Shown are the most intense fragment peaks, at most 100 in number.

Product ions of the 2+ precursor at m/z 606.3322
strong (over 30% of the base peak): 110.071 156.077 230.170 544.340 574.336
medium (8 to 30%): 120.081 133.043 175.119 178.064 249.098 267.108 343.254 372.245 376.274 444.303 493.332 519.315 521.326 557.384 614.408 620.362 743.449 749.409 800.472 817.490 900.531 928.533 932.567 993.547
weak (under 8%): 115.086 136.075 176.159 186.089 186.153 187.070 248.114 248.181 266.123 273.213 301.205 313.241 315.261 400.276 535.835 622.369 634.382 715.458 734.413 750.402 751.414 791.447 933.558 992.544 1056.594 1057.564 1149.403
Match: [+229.1629]-LTIGEGQQH, near certain
Mods: a TMT 6/10/11-plex tag on the N-terminus; Error: -0.9 ppm; Share of listed intensity explained: 48%; Backbone bonds with an ion: 8 of 8; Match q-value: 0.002; Source protein: Fibrinogen gamma chain (FGG, P02679); Order taken from the database: none
Fragment ions: {"H immonium": 110.07, "y1": 156.08, "intact tag": 230.17, "y2-H2O": 266.12, "y2-NH3": 267.11, "a1": 315.26, "b1": 343.25, "b2": 444.30, "b3": 557.38, "b4": 614.41, "a5": 715.46, "b5": 743.45, "b6": 800.47, "a7": 900.53, "b7": 928.53, "b8": 1056.59}

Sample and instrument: The sample analysed here came from Homo sapiens. Vitreous lysed with protease and phosphatase inhibitors, acetone-precipitated, trypsin-digested, TMT-labelled, high-pH RP fractionated into 9 fractions, IMAC phosphopeptide enrichment; nanoLC-MS/MS on Orbitrap Exploris 480 with FAIMS, DDA HCD. Experimental condition: material: vitreous humor. Protease: trypsin. MS instrument: Orbitrap Exploris 480 | fragmentation: HCD.